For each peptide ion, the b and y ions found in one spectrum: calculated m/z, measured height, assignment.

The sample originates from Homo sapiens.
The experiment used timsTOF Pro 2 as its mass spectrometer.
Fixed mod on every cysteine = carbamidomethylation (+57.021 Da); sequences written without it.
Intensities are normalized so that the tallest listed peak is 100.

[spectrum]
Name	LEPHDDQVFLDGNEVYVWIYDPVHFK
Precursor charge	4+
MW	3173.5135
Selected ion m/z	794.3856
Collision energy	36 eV
MZ	INTENSITY (%)	label
431.2401	44	y3
467.7169	66	b8^2
627.3613	48	y5
707.2995	35	b6
742.3882	32	y6
835.3581	37	b7
905.4516	43	y7
934.4265	39	b8
936.4260	52	b16^2
990.9781	100	y16^2
1018.5356	53	y8
1047.5201	83	y17^2
1081.4949	47	b9
1121.0544	32	y18^2
1204.6150	14	y9
1303.6833	12	y10

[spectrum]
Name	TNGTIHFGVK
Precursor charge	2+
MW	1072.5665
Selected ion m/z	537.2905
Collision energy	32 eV
MZ	INTENSITY (%)	label
273.1194	100	b3
450.2711	55	y4
587.3300	50	y5
700.4141	5	y6
771.3784	45	b7
801.4617	48	y7
858.4832	30	y8
927.4683	31	b9
972.5261	66	y9

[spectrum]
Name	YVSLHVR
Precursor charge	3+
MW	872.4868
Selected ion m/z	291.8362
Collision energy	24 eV
MZ	INTENSITY (%)	label
263.1390	28	b2
274.1874	26	y2
355.7190	26	y6^2
411.2463	50	y3
524.3303	32	y4
611.3624	100	y5

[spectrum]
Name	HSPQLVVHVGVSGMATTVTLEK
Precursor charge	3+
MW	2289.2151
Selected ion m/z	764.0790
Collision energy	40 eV
MZ	INTENSITY (%)	label
225.0982	23	b2
322.1510	5	b3
449.7483	100	b8^2
490.2871	37	y4
499.2825	50	b9^2
527.7933	63	b10^2
563.2936	27	b5
620.8435	41	b12^2
714.8745	41	b14^2
761.4305	42	b7
765.4033	71	y15^2
791.4509	35	y7
862.4880	29	y8
864.4717	44	y17^2
898.4894	15	b8
1033.5693	77	y20^2
1050.5499	29	y10
1077.0853	54	y21^2
1137.5820	26	y11
1293.6719	29	y13

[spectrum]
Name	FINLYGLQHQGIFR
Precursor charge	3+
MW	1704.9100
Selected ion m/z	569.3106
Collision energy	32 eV
MZ	INTENSITY (%)	label
261.1598	29	b2
322.1874	27	y2
375.2027	27	b3
379.2088	30	y6^2
488.2867	21	b4
492.2929	44	y4
499.7802	40	y8^2
528.2909	27	y9^2
609.8226	79	y10^2
620.3515	100	y5
666.3646	21	y11^2
723.3860	66	y12^2
757.4104	83	y6
779.9281	30	y13^2
885.4689	41	y7
998.5530	17	y8
1055.5745	38	y9
1218.6378	24	y10
1271.6531	12	b11
1331.7219	7	y11

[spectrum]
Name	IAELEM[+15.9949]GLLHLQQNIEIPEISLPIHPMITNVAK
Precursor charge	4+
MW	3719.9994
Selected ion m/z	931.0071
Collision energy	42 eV
MZ	INTENSITY (%)	label
314.1711	53	b3
427.2551	66	b4
532.3090	35	y5
556.2977	44	b5
710.9027	34	y13^2
746.8951	62	b13^2
803.9165	40	b14^2
831.9660	49	y15^2
860.4586	45	b15^2
873.4387	13	b8
873.4863	35	y8
880.4924	100	y16^2
924.9799	59	b16^2
937.0344	72	y17^2
981.5219	48	b17^2
986.5227	37	b9
1001.5557	53	y18^2
1115.1193	30	y20^2
1123.6293	31	y10
1220.6820	54	y11
1299.6960	5	b23^2
1364.7242	63	b12
1533.8822	23	y14

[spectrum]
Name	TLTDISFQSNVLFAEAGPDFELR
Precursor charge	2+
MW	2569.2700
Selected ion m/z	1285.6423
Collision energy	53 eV
MZ	INTENSITY (%)	label
417.2456	100	y3
544.2977	23	b5
631.3297	56	b6
679.3409	53	y5
776.3937	57	y6
833.4152	44	y7
904.4523	91	y8
906.4567	31	b8
993.4888	46	b9
1033.4949	60	y9
1104.5320	66	y10
1107.5317	36	b10
1206.6001	11	b11
1251.6005	84	y11
1319.6842	48	b12
1364.6844	19	y12
1466.7526	34	b13
1666.8323	56	b15

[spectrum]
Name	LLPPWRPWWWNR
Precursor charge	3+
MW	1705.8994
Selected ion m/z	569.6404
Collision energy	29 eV
MZ	INTENSITY (%)	label
643.8201	68	y8^2
692.3465	100	y9^2
740.8729	52	y10^2
944.4526	26	y6
1100.5537	5	y7

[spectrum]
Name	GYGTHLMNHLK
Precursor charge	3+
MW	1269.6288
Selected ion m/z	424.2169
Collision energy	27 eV
MZ	INTENSITY (%)	label
278.1135	58	b3
397.2558	7	y3
446.7447	69	y7^2
497.2686	72	y8^2
511.2987	56	y4
525.7793	100	y9^2
642.3392	37	y5
755.4233	50	y6
892.4822	33	y7